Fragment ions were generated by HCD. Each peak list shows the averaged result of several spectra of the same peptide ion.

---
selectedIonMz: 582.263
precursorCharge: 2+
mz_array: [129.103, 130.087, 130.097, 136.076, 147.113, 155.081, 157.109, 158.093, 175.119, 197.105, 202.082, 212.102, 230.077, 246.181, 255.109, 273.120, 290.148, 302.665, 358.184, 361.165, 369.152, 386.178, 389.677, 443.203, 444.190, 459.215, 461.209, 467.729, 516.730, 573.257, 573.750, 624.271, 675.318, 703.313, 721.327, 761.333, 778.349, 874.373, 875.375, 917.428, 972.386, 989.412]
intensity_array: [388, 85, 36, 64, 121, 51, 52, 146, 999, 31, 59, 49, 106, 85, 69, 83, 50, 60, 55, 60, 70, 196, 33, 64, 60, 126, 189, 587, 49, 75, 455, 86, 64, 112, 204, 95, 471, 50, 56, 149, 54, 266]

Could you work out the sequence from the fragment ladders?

Precursor (2+) at m/z 582.263: neutral mass 1162.511 Da.

Here is the y series, read from the C-terminus and starting from water plus a proton (19.018):
y1 175.119: +156.101 = R
y2 290.148: +115.029 = D
y4 461.209: +171.061 = maybe G + N; order not shown
y5 624.271: +163.062 = Y
y6 721.327: +97.056 = P
y7 778.349: +57.022 = G
From the end of the y ladder to the whole peptide (MH+): 385.17 = a gap, left open

From a start of one proton (1.007), the b ions read from the N-terminal end:
b2 230.077: +229.070 = maybe D + N; order not shown
b3 386.178: +156.101 = R
b4 443.203: +57.025 = G
b6 703.313: +260.110 = maybe L/I + M(+15.99), or P + Y; order not shown
b8 874.373: +171.060 = maybe G + N; order not shown
b9 989.412: +115.039 = D
Step from the last b ion to MH+ less water: 156.10 = R

Result: {229.070}RGPY{171.060}DR, incomplete where a mass is shown.

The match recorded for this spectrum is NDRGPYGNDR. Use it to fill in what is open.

ND accounts for the 229.070 gap (calc. 229.070).
GN accounts for the 171.060 gap (calc. 171.064).
Calculated mass 1162.512 Da; observed 1162.511 Da.

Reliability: 0.99
Labelled peaks: imm(Y) = 136.076, int. GP = 155.081, y1-H2O = 157.109, y1-NH3 = 158.093, y1 = 175.119, a2 = 202.082, b2 = 230.077, y2-NH3 = 273.120, y2 = 290.148, a3 = 358.184, y6++ = 361.165, b3-NH3 = 369.152, b3 = 386.178, y7++ = 389.677, b4 = 443.203, y4-NH3 = 444.190, y8-NH3++ = 459.215, y4 = 461.209, y8++ = 467.729, y9-NH3++ = 516.730, prec-H2O++ = 573.257, prec-NH3++ = 573.750, y5 = 624.271, a6 = 675.318, b6 = 703.313, y6 = 721.327, y7-NH3 = 761.333, y7 = 778.349, b8 = 874.373, y8-NH3 = 917.428, b9-NH3 = 972.386, b9 = 989.412